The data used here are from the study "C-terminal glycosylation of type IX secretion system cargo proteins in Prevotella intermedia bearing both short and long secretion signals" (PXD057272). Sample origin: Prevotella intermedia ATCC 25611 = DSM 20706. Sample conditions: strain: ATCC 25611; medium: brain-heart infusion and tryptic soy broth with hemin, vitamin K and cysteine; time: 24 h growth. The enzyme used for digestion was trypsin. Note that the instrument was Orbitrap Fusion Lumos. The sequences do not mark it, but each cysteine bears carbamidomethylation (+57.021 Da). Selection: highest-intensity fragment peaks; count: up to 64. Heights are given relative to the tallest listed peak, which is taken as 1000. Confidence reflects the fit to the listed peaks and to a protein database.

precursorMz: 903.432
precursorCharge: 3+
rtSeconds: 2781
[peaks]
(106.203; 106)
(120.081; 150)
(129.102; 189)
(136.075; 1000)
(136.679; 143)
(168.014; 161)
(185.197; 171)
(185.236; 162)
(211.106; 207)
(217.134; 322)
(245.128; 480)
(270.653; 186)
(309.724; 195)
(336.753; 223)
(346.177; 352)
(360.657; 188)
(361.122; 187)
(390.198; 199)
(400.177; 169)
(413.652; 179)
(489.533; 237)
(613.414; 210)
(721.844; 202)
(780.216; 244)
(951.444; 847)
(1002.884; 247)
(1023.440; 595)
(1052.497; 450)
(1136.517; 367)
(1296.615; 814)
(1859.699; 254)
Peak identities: Y immonium 136.08; y9 951.44; y12 1296.62; b10 1023.44; PF internal 245.13; y10 1052.50; b11 1136.52; PFT internal 346.18; PF-CO internal 217.13; y4 390.20; y1-H2O 129.10; F immonium 120.08
Ranking:
  ASDGKTNYEGLYIPFTP[Oxidation]TSIM[Oxidation]DGAK	35%
  something unlisted	65%